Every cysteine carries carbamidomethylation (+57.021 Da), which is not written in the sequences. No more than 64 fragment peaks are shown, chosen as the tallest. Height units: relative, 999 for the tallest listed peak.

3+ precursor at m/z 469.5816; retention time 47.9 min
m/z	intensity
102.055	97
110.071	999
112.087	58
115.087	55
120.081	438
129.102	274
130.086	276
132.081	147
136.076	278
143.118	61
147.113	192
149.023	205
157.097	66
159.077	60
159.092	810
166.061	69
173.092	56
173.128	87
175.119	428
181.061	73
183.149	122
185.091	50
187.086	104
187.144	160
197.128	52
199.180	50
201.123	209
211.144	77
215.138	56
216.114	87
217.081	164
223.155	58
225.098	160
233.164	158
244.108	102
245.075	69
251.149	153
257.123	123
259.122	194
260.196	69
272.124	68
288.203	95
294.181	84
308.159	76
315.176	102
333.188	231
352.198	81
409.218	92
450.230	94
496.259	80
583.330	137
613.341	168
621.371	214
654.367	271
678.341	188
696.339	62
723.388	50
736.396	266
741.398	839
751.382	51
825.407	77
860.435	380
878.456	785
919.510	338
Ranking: {"AGWTLHSALHSAR": "99%"}
Modifications: none
Molecular formula: C62H95N21O17
Calculated monoisotopic mass: 1405.7215 Da
Precursor error: +1.1 ppm
Backbone bonds with an ion: 6 of 12
Observed mass: 1405.723 Da
Annotated peaks:
110.07 → imm(H)
112.09 → imm(R-NH3)
159.08 → int. SA
159.09 → imm(W)
175.12 → y1
187.14 → int. TL-CO
197.13 → int. TL-H2O
215.14 → int. TL
216.11 → int. GW-CO
223.16 → int. LH-CO
225.10 → int. HS
244.11 → int. GW
251.15 → int. LH
315.18 → y3-H2O
333.19 → y3
352.20 → int. TLH
409.22 → int. LHSA
583.33 → y5
654.37 → y6
723.39 → y7-H2O
741.40 → y7
878.46 → y8

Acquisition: Sample origin: Schistosoma mansoni. Sample conditions: material: male head; time: adult, 45 days after mouse infection; sex: male. Digestion protease: trypsin.